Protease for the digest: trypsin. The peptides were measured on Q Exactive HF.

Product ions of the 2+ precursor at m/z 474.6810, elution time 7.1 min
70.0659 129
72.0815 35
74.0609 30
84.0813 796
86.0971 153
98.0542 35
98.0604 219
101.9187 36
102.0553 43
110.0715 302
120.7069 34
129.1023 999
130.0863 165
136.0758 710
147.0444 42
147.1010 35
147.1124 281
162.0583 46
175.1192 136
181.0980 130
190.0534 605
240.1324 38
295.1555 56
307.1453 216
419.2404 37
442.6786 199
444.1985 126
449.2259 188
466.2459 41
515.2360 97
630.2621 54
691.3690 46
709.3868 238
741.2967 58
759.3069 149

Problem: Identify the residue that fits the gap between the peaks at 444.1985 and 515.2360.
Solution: The difference is 71.0375, which corresponds to alanine (A), residue mass 71.0371.

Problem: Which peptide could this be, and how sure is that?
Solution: [+42.0106]-M[+15.9949]EDAHC[+57.0215]K
Confidence: 0.99
Runners-up: none in contention

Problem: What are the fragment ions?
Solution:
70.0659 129 unknown
72.0815 35 unknown
74.0609 30 unknown
84.0813 796 immonium K-NH3
86.0971 153 unknown
98.0542 35 unknown
98.0604 219 unknown
101.9187 36 unknown
102.0553 43 immonium E
110.0715 302 immonium H
120.7069 34 unknown
129.1023 999 y1-H2O+
130.0863 165 y1-NH3+
136.0758 710 unknown
147.0444 42 unknown
147.1010 35 unknown
147.1124 281 y1+
162.0583 46 a1+
175.1192 136 unknown
181.0980 130 unknown
190.0534 605 b1+
240.1324 38 unknown
295.1555 56 unknown
307.1453 216 y2+
419.2404 37 unknown
442.6786 199 prec-CH4SO++
444.1985 126 y3+
449.2259 188 unknown
466.2459 41 unknown
515.2360 97 y4+
630.2621 54 y5+
691.3690 46 unknown
709.3868 238 unknown
741.2967 58 y6-H2O+
759.3069 149 y6+

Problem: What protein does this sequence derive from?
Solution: Calcium-transporting ATPase (100113791, A0A7M7T782), residues 1 to 7.